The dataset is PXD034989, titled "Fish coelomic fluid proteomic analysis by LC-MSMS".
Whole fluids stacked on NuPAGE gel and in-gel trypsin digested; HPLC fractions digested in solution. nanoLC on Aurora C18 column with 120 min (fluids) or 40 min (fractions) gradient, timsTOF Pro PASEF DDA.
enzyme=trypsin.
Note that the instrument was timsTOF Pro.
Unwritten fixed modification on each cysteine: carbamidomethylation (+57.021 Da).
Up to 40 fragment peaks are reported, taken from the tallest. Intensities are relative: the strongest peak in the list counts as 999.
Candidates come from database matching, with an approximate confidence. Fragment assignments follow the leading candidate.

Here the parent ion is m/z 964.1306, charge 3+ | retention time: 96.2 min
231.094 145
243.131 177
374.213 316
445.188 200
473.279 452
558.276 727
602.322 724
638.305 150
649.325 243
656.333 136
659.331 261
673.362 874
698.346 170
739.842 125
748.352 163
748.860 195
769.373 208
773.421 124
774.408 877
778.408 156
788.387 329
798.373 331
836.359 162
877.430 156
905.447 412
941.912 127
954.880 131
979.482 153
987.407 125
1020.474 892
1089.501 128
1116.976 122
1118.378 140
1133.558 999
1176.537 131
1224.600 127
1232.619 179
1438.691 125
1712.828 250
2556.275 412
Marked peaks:
* 243.131 = int EL
* 374.213 = y3
* 445.188 = b4
* 473.279 = y4
* 558.276 = b5
* 602.322 = y5
* 656.333 = y6-NH3
* 659.331 = b6
* 673.362 = y6
* 698.346 = y12++
* 769.373 = b7-H2O
* 774.408 = y7
* 905.447 = y8
* 1020.474 = y9
* 1089.501 = b10
* 1133.558 = y10
* 1176.537 = b11
* 1232.619 = y11
Rank 1: SVEELTQSTNSVYGYVLDMTAEVAQR - 99%
Molecular formula: C123H196N32O46S | Mass error: -0.1 ppm | Precursor neutral mass: 2889.370 Da | Order not shown by the fragments: S1-E4, Q7-N10, V12-G14, A24-R26